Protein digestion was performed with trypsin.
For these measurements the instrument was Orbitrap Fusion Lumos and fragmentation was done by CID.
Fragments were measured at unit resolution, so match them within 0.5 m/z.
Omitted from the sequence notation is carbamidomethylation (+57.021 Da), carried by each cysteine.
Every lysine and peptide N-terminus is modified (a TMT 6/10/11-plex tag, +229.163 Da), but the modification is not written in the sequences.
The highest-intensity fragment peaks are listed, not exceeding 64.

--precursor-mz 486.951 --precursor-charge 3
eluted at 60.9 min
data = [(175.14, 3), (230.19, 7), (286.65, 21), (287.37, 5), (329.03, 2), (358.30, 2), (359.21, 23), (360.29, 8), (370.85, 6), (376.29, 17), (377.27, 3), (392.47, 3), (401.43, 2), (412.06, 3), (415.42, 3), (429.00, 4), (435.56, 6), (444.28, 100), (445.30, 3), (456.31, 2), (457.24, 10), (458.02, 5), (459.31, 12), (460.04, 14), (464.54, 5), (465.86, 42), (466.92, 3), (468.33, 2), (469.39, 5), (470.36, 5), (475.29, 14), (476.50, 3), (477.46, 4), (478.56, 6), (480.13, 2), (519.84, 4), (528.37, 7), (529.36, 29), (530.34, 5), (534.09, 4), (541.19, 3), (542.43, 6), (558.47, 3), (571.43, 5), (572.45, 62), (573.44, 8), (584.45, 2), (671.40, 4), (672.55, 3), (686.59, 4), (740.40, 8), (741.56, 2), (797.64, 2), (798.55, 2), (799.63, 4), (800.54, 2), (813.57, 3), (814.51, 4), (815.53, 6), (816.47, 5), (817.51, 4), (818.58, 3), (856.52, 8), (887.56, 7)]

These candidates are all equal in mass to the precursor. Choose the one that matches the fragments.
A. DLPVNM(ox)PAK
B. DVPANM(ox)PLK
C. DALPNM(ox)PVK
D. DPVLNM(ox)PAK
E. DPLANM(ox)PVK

Result: C, DALPNM(ox)PVK. Ion types: b and y; matched: 2 for A, 4 for B, 9 for C, 3 for D and 7 for E.

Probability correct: 99%
Annotation: y1 at 376.29; y2 at 475.29; y3 at 572.45; y3++ at 286.65; y6++ at 465.86; b3 at 529.36; b5 at 740.40; b6 at 887.56; b6++ at 444.28; y1-H2O at 358.30; y1-NH3 at 359.21; y1 isotope at 377.27; b3 isotope at 530.34; y3 isotope at 573.44; b5 isotope at 741.56